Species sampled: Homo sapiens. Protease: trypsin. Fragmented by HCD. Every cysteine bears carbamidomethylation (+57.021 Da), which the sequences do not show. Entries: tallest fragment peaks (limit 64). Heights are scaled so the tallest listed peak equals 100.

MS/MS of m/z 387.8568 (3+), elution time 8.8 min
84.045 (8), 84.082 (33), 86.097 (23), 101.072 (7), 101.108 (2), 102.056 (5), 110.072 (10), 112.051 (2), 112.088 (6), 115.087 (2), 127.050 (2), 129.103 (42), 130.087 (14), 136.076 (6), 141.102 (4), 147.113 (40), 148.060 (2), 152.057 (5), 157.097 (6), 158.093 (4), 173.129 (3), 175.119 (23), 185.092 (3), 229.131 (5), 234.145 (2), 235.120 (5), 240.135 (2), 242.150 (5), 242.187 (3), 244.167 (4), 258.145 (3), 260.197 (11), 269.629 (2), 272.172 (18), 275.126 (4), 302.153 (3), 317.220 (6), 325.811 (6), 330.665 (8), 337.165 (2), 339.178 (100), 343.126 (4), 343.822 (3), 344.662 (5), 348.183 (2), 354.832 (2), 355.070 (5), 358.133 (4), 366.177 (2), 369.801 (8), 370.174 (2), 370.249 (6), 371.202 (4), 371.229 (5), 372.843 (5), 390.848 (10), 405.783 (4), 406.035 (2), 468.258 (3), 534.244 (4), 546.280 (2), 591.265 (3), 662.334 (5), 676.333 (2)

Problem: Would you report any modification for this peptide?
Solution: No.

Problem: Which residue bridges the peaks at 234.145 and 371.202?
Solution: A residue mass of 137.059, that of histidine (H), matches the observed gap of 137.057.

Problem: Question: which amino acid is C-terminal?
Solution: K, that is, lysine.

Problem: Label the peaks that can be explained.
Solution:
imm(Q-17) 84.045
imm(K-17) 84.082
imm(Q) 101.072
imm(K) 101.108
imm(H) 110.072
y1-18 129.103
y1-17 130.087
imm(Y) 136.076
y1 147.113
y2 234.145
b2 275.126
y3 371.202
y4 468.258

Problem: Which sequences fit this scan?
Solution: HHQYQPHSK [fairly confident, 95%]

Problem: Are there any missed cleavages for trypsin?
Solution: Missed sites: 0.

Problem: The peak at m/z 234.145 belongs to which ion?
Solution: The signal at m/z 234.145 corresponds to y2, namely the last 2 residues (SK), charge 1+.

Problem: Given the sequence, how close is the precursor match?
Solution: m/z (calc) = 387.8565; error = +0.9 ppm.

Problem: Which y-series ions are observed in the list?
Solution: y1, y2, y3 and y4.